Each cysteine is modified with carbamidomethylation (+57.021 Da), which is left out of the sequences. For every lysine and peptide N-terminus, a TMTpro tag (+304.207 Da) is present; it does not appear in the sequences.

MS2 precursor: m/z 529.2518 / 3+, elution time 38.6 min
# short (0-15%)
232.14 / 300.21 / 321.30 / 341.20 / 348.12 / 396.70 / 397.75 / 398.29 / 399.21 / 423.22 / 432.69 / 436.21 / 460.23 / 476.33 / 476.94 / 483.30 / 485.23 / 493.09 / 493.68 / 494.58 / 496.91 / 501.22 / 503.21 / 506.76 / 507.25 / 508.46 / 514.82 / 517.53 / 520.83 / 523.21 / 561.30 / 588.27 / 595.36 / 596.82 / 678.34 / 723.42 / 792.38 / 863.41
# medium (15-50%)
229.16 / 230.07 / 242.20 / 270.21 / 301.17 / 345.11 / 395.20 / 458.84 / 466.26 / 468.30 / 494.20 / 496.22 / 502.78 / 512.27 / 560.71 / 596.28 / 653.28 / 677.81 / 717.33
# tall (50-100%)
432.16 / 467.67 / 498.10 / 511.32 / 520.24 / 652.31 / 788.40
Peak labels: 232.14 -> y2 +GR, 395.20 -> y3 +Y, 466.26 -> y4 +A, 595.36 -> y5 +E, 652.31 -> y6 +G, 723.42 -> y7 +A, 397.75 -> y8^2 +A, 792.38 -> b5, 863.41 -> b6 +A, 432.16 -> b6^2, 467.67 -> b7^2 +A, 496.22 -> b8^2 +G, 560.71 -> b9^2 +E, 596.28 -> b10^2 +A, 677.81 -> b11^2 +Y, 588.27 -> b3-H2O, 423.22 -> b6-H2O^2, 523.21 -> precursor-H2O^3, 653.28 -> y6 isotope
Possible identities:
1) EGDGEAAGEAYGR: high, 90%
Modifications: only the fixed ones | Matched intensity: 33% | Backbone bonds with an ion: 7 of 12 | Source protein: DUF8083 domain-containing protein (KY5_3883c, A0A291QB16) | Order not fixed by the main ion series: E1-E5, G12-R13

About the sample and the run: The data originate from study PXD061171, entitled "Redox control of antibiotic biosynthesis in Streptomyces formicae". Sample organism: Streptomyces formicae. Sample conditions: material: whole-cell biomass; medium: SFM agar; time: 5 days growth. The protein sample was treated with trypsin for digestion. Mass spectrometer: Orbitrap Eclipse. Fragmentation method: CID. The fragment scans are low resolution (about ±0.5 m/z).